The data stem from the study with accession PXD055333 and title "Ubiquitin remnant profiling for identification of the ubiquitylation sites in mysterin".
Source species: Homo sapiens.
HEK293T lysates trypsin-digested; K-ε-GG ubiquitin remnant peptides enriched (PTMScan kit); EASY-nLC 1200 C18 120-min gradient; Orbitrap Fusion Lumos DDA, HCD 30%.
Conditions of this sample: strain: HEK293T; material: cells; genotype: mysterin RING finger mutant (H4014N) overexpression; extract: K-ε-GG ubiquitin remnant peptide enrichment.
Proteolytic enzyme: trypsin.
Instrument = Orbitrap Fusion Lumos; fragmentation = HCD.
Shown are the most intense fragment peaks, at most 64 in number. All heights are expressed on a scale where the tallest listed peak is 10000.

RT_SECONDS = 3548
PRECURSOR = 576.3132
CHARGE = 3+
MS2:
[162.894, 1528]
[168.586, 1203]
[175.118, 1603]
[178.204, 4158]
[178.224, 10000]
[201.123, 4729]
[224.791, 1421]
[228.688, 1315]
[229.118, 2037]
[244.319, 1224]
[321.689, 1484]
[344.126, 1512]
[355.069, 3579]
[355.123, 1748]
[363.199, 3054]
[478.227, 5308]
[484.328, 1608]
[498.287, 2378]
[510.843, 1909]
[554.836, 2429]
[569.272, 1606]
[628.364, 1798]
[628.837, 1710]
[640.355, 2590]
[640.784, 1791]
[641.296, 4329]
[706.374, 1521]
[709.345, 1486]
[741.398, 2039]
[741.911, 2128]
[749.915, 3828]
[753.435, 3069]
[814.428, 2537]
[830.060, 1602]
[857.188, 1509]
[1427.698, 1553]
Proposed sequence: VEENFLK[+114.0429]LTHVQR (prob. 99%)
Chemical formula: C76H123N23O23; Calculated monoisotopic mass: 1725.9162 Da; Error: +0.9 ppm; Share of listed intensity explained: 33%; Cleavages seen: 8 of 12; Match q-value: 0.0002; Protein match: PAT complex subunit CCDC47 (CCDC47, Q96A33); Position in protein: 413-425
Peak labels:
175.118: y1
201.123: a2
229.118: b2
498.287: y7^2
554.836: y8^2
628.364: y9^2
640.355: y5
741.398: y11-NH3^2
749.915: y11^2
753.435: y6
814.428: y12^2